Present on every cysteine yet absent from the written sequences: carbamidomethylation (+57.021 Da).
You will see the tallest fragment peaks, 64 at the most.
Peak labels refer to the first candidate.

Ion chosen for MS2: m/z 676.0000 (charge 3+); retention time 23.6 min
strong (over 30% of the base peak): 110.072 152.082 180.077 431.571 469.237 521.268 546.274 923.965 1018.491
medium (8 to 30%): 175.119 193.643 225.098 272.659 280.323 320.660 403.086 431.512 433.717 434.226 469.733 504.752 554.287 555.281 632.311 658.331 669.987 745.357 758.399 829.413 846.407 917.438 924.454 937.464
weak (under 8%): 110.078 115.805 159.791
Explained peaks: 180.077 [b1], 110.072 [Imm-H], 152.082 [a1], 546.274 [b10-H2O²⁺], 923.965 [y18²⁺], 521.268 [y5], 1018.491 [y10], 469.237 [b8²⁺], 917.438 [y9], 433.717 [b7²⁺], 745.357 [y7], 669.987 [prec-H2O³⁺], 846.407 [y8], 555.281 [b10²⁺], 658.331 [y6], 320.660 [y6-H2O²⁺], 554.287 [b4], 937.464 [b8], 175.119 [y1], 632.311 [b12-H2O²⁺], 225.098 [internal-SH], 504.752 [b9²⁺]
Top candidate: [+42.0106]-HAFRPTNAATATSHSTASR - confident
PTMs: acetylation on the N-terminus
Theoretical neutral mass: 2024.9776 Da
Share of listed intensity explained: 79%
Bonds covered: 11 of 18
Protein: Pleckstrin homology domain-containing family A member 1 (PLEKHA1, Q9HB21)
Protein positions: 311-329
Species: Homo sapiens
Neutral mass: 2024.978 Da

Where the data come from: The sample was prepared from Homo sapiens. Digestion of the proteins employed trypsin. How were the ions fragmented? By HCD.